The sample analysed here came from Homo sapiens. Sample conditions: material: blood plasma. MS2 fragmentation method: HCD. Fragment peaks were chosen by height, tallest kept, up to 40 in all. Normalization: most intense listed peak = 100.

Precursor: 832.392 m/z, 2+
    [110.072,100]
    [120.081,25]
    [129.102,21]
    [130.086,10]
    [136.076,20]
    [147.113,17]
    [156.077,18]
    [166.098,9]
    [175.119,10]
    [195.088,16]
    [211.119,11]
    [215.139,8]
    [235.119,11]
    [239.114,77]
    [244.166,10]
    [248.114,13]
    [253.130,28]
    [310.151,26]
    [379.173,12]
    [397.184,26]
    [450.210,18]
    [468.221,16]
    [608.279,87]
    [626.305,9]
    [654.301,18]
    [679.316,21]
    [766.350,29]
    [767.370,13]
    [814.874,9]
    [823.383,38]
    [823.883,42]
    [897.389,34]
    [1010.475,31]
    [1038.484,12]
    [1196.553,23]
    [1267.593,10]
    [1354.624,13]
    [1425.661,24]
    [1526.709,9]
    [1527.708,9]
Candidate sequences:
  HTASAWLMSAPNSGPH, high
Chemical formula: C72H106N22O22S | Matched intensity: 81% | Backbone bonds with an ion: 14 of 15 | Species: Homo sapiens | Residues the ladder does not order: P11-N12
Fragment assignments:
    [110.072,100] <imm(H)>
    [120.081,25] <?>
    [129.102,21] <?>
    [130.086,10] <?>
    [136.076,20] <?>
    [147.113,17] <?>
    [156.077,18] <y1>
    [166.098,9] <?>
    [175.119,10] <?>
    [195.088,16] <?>
    [211.119,11] <a2>
    [215.139,8] <?>
    [235.119,11] <y2-18>
    [239.114,77] <b2>
    [244.166,10] <?>
    [248.114,13] <?>
    [253.130,28] <y2>
    [310.151,26] <b3>
    [379.173,12] <b4-18>
    [397.184,26] <b4>
    [450.210,18] <b5-18>
    [468.221,16] <b5>
    [608.279,87] <y6>
    [626.305,9] <a6>
    [654.301,18] <b6>
    [679.316,21] <y7>
    [766.350,29] <y8>
    [767.370,13] <?>
    [814.874,9] <?>
    [823.383,38] <precursor-18^2+>
    [823.883,42] <precursor-18^2+ 13C>
    [897.389,34] <y9>
    [1010.475,31] <y10>
    [1038.484,12] <b10-18>
    [1196.553,23] <y11>
    [1267.593,10] <b12>
    [1354.624,13] <b13>
    [1425.661,24] <y14>
    [1526.709,9] <y15>
    [1527.708,9] <y15 13C>